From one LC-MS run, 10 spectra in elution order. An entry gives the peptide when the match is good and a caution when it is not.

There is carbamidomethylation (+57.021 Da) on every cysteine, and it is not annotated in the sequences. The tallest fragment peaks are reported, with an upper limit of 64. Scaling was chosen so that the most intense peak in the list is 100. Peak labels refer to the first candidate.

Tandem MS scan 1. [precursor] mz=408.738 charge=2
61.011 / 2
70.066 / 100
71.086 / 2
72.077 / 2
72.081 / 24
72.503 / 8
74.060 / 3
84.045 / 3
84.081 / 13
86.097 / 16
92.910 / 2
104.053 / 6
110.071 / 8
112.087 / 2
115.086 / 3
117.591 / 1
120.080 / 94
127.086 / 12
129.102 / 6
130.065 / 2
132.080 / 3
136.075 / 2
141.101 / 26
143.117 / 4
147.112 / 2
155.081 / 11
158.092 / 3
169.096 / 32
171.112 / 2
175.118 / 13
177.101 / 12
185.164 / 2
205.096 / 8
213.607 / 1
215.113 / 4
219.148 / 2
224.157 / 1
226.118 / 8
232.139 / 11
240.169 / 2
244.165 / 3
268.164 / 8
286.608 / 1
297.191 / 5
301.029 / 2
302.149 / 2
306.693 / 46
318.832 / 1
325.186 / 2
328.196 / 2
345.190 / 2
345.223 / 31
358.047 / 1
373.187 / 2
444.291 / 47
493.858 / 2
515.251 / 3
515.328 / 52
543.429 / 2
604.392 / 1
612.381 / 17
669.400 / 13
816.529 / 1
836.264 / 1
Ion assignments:
70.07 → Imm-P
72.08 → Imm-V
86.10 → Imm-L/I
112.09 → Imm-R-NH3
120.08 → Imm-F
127.09 → internal GP-CO
141.10 → internal PA-CO
143.12 → internal AV-CO
155.08 → internal GP
158.09 → y1-NH3
169.10 → internal PA
171.11 → internal AV
175.12 → y1
177.10 → a2
205.10 → b2
215.11 → y2-NH3
226.12 → internal GPA
232.14 → y2
268.16 → internal PAV
302.15 → b3
306.69 → y6 2+
325.19 → internal GPAV
328.20 → y3-NH3
345.19 → a4
345.22 → y3
373.19 → b4
444.29 → y4
515.33 → y5
612.38 → y6
669.40 → y7
Candidate: FGPAVIGR
Confidence: 0.99
Alternatives: none close

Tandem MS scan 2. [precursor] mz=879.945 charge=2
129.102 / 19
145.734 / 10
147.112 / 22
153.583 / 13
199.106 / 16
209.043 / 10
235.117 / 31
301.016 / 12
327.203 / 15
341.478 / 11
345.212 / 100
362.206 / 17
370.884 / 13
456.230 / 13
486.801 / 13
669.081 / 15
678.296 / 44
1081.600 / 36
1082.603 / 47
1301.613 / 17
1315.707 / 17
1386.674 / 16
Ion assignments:
129.10 → y1-H2O
147.11 → y1
199.11 → internal PT
235.12 → internal PH
327.20 → y3-H2O
345.21 → y3
678.30 → b7
1081.60 → y10
1082.60 → y10 isotope
1315.71 → y12
Candidate: SGQGNPHPVSPWGLPTK
Confidence: 0.90
Alternatives: none close

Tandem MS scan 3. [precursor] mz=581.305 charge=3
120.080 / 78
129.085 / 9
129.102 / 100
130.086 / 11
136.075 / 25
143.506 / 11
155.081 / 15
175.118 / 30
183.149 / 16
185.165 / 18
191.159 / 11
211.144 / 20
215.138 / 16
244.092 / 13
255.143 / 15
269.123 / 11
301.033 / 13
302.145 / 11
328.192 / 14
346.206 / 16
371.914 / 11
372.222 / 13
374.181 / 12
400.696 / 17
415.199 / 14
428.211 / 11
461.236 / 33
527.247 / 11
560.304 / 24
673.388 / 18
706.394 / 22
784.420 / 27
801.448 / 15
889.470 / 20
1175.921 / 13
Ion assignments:
120.08 → Imm-F
129.10 → y1-H2O
130.09 → y1-NH3
269.12 → internal NPG
328.19 → y6-H2O 2+
346.21 → y3
461.24 → y4
560.30 → y5
673.39 → y6
784.42 → y7-NH3
801.45 → y7
Candidate: M[+15.9949]KHNPGFLQLVDQAK
Confidence: 0.90
Alternatives: none close

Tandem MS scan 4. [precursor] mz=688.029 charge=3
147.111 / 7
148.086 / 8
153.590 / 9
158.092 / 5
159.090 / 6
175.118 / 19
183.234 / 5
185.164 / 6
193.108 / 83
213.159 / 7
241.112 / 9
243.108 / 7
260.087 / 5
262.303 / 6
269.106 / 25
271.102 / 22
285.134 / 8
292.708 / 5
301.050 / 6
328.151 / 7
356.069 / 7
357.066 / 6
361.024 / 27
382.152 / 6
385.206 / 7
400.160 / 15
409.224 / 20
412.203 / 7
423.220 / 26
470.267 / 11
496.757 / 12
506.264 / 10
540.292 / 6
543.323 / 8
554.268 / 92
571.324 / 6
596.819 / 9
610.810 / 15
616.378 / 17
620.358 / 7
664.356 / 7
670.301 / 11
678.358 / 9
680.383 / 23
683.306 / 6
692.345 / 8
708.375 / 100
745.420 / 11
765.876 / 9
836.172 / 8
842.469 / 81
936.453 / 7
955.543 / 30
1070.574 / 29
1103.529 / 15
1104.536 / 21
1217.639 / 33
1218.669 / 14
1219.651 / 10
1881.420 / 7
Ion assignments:
158.09 → y1-NH3
175.12 → y1
185.16 → internal LV-CO
213.16 → internal LV
285.13 → internal HF
328.15 → internal PET
400.16 → internal HFD
423.22 → b7 2+
470.27 → b4
496.76 → b8 2+
543.32 → a5
554.27 → b9 2+
571.32 → b5
610.81 → b10 2+
616.38 → y5
680.38 → a6
708.38 → b6
745.42 → y6
765.88 → b13-NH3 2+
842.47 → y7
955.54 → y8
1070.57 → y9
1217.64 → y10
Candidate: RLAETHHFDLPETLVQR
Confidence: 0.99
Alternatives: none close

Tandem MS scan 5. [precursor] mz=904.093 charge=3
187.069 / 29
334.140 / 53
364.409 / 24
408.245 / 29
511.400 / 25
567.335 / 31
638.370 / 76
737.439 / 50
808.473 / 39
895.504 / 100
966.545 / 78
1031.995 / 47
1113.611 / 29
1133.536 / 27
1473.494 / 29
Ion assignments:
187.07 → b2
334.14 → b3
567.34 → y5
638.37 → y6
737.44 → y7
808.47 → y8
895.50 → y9
966.55 → y10
1113.61 → y11
Candidate: GEFIDSPHTHGTGCTFASAVAAHLAR
Confidence: 0.90
Alternatives: none close

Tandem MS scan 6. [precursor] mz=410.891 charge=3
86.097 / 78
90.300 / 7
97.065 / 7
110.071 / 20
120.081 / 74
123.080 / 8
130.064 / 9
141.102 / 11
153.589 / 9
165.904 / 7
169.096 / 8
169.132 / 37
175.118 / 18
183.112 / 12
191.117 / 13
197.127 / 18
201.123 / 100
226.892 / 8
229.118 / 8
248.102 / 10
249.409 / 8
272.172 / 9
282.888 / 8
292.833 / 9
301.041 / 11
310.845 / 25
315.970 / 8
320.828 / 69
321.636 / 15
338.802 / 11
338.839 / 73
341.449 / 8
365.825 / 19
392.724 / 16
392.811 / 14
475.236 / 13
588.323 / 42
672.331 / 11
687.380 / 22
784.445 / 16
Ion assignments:
86.10 → Imm-L/I
110.07 → Imm-H
120.08 → Imm-F
141.10 → internal AP-CO
169.10 → internal AP
169.13 → internal PV-CO
175.12 → y1
197.13 → internal PV
201.12 → a2
229.12 → b2
392.72 → y6 2+
475.24 → y3
588.32 → y4
687.38 → y5
784.45 → y6
Candidate: DLFAPVLYHR
Confidence: 0.99
Alternatives: none close

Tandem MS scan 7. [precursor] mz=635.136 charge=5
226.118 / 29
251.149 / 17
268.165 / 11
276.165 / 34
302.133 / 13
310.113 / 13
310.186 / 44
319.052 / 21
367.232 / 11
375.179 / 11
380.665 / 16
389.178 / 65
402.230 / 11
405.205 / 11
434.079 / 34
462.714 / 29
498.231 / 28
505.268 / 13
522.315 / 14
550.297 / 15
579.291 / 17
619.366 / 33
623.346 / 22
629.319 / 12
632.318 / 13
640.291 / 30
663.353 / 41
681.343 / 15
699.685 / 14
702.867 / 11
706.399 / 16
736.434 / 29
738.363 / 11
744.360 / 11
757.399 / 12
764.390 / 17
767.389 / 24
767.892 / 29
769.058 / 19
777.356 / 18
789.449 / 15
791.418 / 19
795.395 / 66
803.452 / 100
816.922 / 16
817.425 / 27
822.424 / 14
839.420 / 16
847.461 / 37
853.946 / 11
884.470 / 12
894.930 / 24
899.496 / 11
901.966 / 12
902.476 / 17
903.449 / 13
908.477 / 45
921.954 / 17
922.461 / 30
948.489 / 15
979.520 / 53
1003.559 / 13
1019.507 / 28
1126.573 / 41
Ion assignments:
310.19 → y5 2+
402.23 → y7 2+
522.32 → y4
619.37 → y5
706.40 → y6
803.45 → y7
1003.56 → y9
Candidate: AAAETIDVDRVEALAHGAGHLASLPSPPHLR
Confidence: 0.60
Alternatives: none close

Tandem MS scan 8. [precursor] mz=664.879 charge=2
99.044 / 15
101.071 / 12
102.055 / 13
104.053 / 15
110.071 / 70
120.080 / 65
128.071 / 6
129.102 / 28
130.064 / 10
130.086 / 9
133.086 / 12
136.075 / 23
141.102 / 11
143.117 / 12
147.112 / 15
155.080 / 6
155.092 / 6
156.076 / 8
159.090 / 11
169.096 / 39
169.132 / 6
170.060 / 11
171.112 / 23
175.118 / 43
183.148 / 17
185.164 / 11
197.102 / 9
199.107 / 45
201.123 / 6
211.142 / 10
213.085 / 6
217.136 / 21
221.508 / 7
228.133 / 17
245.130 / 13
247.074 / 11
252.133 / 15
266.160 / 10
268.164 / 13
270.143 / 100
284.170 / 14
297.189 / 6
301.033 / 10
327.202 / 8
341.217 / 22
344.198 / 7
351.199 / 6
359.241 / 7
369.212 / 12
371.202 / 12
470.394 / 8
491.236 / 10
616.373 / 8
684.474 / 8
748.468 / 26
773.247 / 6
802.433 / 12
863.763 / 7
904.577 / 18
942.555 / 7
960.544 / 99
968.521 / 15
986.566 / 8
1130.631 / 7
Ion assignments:
120.08 → Imm-F
171.11 → a2
175.12 → y1
199.11 → b2
252.13 → b3-H2O
268.16 → internal PAV
270.14 → b3
341.22 → a4
351.20 → b4-H2O
369.21 → b4
748.47 → y6
960.54 → y8
Candidate: TPAVPDLVFTLR
Confidence: 0.90
Alternatives: none close
Another precursor seems to contribute: MIVAIADGLSALR, charge 2, m/z 665.38; its peaks: b2 245.13, b3 344.20, y3 359.24, y6 616.37, y8 802.43

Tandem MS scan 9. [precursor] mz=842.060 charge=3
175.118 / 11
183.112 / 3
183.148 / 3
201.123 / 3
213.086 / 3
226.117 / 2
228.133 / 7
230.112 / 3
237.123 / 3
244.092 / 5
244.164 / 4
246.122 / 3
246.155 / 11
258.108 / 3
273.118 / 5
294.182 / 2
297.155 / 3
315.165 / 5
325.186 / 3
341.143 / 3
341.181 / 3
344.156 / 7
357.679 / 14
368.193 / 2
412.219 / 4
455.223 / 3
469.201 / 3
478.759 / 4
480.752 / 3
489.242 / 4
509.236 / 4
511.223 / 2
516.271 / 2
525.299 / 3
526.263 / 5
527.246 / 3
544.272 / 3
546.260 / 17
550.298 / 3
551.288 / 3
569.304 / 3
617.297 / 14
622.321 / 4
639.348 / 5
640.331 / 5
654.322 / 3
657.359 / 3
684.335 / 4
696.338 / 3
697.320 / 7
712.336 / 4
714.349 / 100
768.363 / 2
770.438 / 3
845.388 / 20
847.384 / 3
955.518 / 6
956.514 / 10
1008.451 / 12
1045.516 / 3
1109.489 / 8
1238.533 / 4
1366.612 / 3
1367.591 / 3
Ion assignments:
175.12 → y1
183.11 → internal SL-H2O
201.12 → internal SL
226.12 → internal PAG
228.13 → b2
230.11 → internal SAA
244.09 → internal DQ
246.16 → y2
258.11 → internal QE
273.12 → internal NSA
297.16 → b3-H2O
315.17 → b3
344.16 → internal NSAA
357.68 → y8 2+
368.19 → b4-H2O
469.20 → internal PAGGGE
489.24 → y5
526.26 → b6-H2O
527.25 → b6-NH3
544.27 → b6
546.26 → y6
617.30 → y7
639.35 → b7-H2O
640.33 → b7-NH3
657.36 → b7
696.34 → y8-H2O
697.32 → y8-NH3
714.35 → y8
770.44 → b8
845.39 → y9
1008.45 → y10
1109.49 → y11
1238.53 → y12
1366.61 → y13
Candidate: INSAASLLSWDQETYMPAGGGEAR
Confidence: 0.98
Alternatives: none close

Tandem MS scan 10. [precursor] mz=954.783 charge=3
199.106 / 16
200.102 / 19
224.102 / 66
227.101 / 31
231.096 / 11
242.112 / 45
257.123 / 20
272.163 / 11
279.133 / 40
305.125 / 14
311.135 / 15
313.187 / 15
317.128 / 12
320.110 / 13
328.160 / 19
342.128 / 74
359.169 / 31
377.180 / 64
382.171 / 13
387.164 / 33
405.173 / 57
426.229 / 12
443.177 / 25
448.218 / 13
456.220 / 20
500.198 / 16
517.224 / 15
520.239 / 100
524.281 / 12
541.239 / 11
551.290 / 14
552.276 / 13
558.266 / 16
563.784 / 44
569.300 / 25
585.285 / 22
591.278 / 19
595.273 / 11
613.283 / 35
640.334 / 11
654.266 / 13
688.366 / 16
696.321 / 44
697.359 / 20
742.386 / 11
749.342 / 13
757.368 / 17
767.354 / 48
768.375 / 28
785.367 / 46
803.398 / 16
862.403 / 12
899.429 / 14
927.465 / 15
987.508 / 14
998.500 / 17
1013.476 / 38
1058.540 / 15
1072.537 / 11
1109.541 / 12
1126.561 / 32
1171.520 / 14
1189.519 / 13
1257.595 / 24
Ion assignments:
200.10 → b3
224.10 → internal PGS-H2O
242.11 → internal PGS
257.12 → b4
279.13 → y2
313.19 → internal QAI
317.13 → internal AMN
320.11 → internal MMG
328.16 → internal AAGQ
342.13 → internal PED
405.17 → y4-H2O
443.18 → internal PEDT
456.22 → b6
500.20 → internal PEDTG
520.24 → y5
551.29 → b7-H2O
552.28 → b7-NH3
569.30 → b7
591.28 → y6
613.28 → internal PEDTGL
697.36 → b8
899.43 → b10
1013.48 → b11
1109.54 → b12-NH3
1126.56 → b12
1189.52 → y12-H2O
1257.60 → b13
Candidate: GAAGQAIQAMNLMMGLPEDTGLTAPGSYP
Confidence: 0.90
Alternatives: none close

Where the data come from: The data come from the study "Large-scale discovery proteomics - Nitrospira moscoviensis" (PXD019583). The analysed material came from Nitrospira moscoviensis. Experimental condition: run type: fraction series; strain: M-1; genome: NZ_CP011801.1; material: cells; medium: NOB mineral salts medium with nitrite; setting: membrane bioreactor, steady state; extract: soluble protein fraction, high pH reversed-phase fractionated; fraction: high pH fraction 6. Cleaved with trypsin. MS/MS acquired on Q Exactive.